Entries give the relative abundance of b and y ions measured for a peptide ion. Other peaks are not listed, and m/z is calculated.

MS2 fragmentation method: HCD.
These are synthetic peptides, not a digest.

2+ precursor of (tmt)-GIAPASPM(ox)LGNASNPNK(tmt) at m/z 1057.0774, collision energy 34
287.192:200 "b_1"
376.276:250 "y_1"
400.276:589 "b_2"
471.313:999 "b_3"
490.319:20 "y_2"
568.366:40 "b_4"
587.371:859 "y_3"
639.403:240 "b_5"
694.364:30 "y_11^2+"
701.414:150 "y_4"
726.435:370 "b_6"
788.446:120 "y_5"
821.925:20 "y_14^2+"
859.484:80 "y_6"
970.523:20 "b_8"
973.526:30 "y_7"
1030.548:120 "y_8"
1083.607:20 "b_9"
1143.632:40 "y_9"
1254.671:20 "b_11"
1325.708:80 "b_12"
1387.720:30 "y_11"
1412.740:40 "b_13"
1642.842:10 "y_14"

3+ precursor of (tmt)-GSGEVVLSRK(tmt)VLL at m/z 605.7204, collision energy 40
132.102:20 "y_1"
245.186:60 "y_2"
287.192:120 "b_1"
374.224:70 "b_2"
429.310:20 "y_5^2+"
431.245:80 "b_3"
472.826:60 "y_6^2+"
529.368:40 "y_7^2+"
557.825:110 "b_9^2+"
560.288:919 "b_4"
578.903:40 "y_8^2+"
628.437:270 "y_9^2+"
659.356:999 "b_5"
701.512:160 "y_4"
721.469:50 "y_11^2+"
758.425:549 "b_6"
764.985:190 "y_12^2+"
871.509:120 "b_7"
944.645:50 "y_6"
958.541:50 "b_8"
1057.729:60 "y_7"
1114.642:40 "b_9"
1156.798:50 "y_8"
1255.866:20 "y_9"

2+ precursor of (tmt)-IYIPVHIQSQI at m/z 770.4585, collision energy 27
260.160:50 "y_2"
343.254:80 "b_1"
347.193:70 "y_3"
475.251:180 "y_4"
476.795:539 "b_6^2+"
506.318:70 "b_2"
533.337:330 "b_7^2+"
588.335:100 "y_5"
597.366:999 "b_8^2+"
619.402:290 "b_3"
640.882:460 "b_9^2+"
704.911:719 "b_10^2+"
716.454:20 "b_4"
725.394:170 "y_6"
815.523:300 "b_5"
921.515:150 "y_8"
952.582:280 "b_6"
1034.599:20 "y_9"
1065.666:230 "b_7"
1193.724:20 "b_8"
1197.663:50 "y_10"

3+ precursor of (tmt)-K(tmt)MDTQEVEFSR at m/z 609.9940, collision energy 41
175.119:519 "y_1"
262.151:90 "y_2"
294.218:160 "b_1^2+"
359.738:70 "b_2^2+"
409.219:310 "y_3"
417.251:999 "b_3^2+"
467.775:160 "b_4^2+"
531.805:420 "b_5^2+"
538.262:130 "y_4"
587.428:40 "b_1"
596.326:999 "b_6^2+"
637.330:300 "y_5"
645.860:200 "b_7^2+"
710.381:210 "b_8^2+"
766.373:150 "y_6"
833.496:80 "b_3"
894.432:70 "y_7"
995.479:490 "y_8"
1110.506:90 "y_9"
1191.644:30 "b_6"
1241.547:120 "y_10"

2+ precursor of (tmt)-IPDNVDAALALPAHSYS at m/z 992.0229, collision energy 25
343.254:430 "b_1"
493.204:210 "y_4"
555.334:160 "b_3"
564.241:10 "y_5"
661.294:999 "y_6"
669.377:10 "b_4"
768.445:30 "b_5"
774.378:160 "y_7"
814.454:370 "b_14^2+"
820.899:40 "y_16^2+"
845.415:80 "y_8"
857.970:430 "b_15^2+"
883.472:120 "b_6"
939.502:270 "b_16^2+"
954.509:30 "b_7"
958.499:30 "y_9"
1025.547:70 "b_8"
1029.536:20 "y_10"
1100.573:70 "y_11"
1138.631:90 "b_9"
1209.668:180 "b_10"
1322.752:470 "b_11"
1428.712:30 "y_14"
1490.842:50 "b_13"
1640.792:50 "y_16"